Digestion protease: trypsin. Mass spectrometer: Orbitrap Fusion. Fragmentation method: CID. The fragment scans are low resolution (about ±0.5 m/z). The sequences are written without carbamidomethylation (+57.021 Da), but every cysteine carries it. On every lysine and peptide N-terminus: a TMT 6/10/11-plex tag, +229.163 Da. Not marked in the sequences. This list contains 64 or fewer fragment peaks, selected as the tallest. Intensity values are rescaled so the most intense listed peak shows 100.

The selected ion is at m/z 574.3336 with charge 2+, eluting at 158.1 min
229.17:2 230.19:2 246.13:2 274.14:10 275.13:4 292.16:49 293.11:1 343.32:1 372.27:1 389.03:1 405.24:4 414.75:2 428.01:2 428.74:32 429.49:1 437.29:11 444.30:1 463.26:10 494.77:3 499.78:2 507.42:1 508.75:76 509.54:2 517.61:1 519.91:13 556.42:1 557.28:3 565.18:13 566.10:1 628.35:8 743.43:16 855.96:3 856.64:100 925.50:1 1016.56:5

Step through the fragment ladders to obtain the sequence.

The neutral mass is 1146.653 Da for the 2+ precursor at m/z 574.3336.

b series, reading in from the N-terminus, initial value a proton (1.007):
b2 444.30: +443.29 = possibly D + V, or L/I + T, after taking off the terminal +229.16
b3 557.28: +112.98 = L/I
b4 628.35: +71.07 = A
b5 743.43: +115.08 = D
b6 856.64: +113.21 = L/I
b7 1016.56: +159.92 = C(+57.02)
Mass difference, last b ion to MH+ minus H2O: 113.09 = L/I

Combined: (443.29 Da)LADLCL. These steps give only the mass of each gap. L is written for L/I.

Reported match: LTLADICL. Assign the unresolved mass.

443.29 Da is (tmt)-LT, whose residues add up to 443.295.
Total: 1146.652 Da calculated, 1146.653 Da from the precursor.

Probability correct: 99%
Peak labels:
y2-H2O	274.14
y2	292.16
y3	405.24
b2	444.30
b3	557.28
precursor-H2O^2	565.18
b4	628.35
b5	743.43
b6	856.64
b7	1016.56